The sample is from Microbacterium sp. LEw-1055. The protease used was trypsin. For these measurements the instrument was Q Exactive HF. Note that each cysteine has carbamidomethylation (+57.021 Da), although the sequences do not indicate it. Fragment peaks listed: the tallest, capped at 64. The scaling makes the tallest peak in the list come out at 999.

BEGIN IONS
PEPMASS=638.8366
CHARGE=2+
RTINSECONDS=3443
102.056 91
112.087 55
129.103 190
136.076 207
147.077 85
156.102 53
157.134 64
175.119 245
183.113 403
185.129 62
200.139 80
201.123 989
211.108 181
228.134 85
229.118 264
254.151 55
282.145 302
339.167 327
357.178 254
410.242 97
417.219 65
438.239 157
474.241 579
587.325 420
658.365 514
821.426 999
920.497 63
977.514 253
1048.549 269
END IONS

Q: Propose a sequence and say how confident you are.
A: EVAGVYALGGGGAR (99%)

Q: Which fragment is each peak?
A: 175.12 is y1 +R, 417.22 is y5, 474.24 is y6 +G, 587.33 is y7 +L, 658.37 is y8 +A, 821.43 is y9 +Y, 920.50 is y10 +V, 977.51 is y11 +G, 1048.55 is y12 +A, 229.12 is b2 +EV, 357.18 is b4 +AG, 211.11 is b2-H2O, 282.15 is b3-H2O, 339.17 is b4-H2O, 438.24 is b5-H2O, 102.06 is a1, 201.12 is a2, 157.13 is int AL-CO, 185.13 is int AL, 228.13 is int VAG, 112.09 is Imm-R-NH3, 136.08 is Imm-Y

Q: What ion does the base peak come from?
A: m/z 821.426 is assigned as y9, that is, the last 9 residues (YALGGGGAR), charge 1+.

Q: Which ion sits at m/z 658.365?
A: At m/z 658.365: y8, corresponding to the last 8 residues (ALGGGGAR), charge 1+.

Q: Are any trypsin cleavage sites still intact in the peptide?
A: None.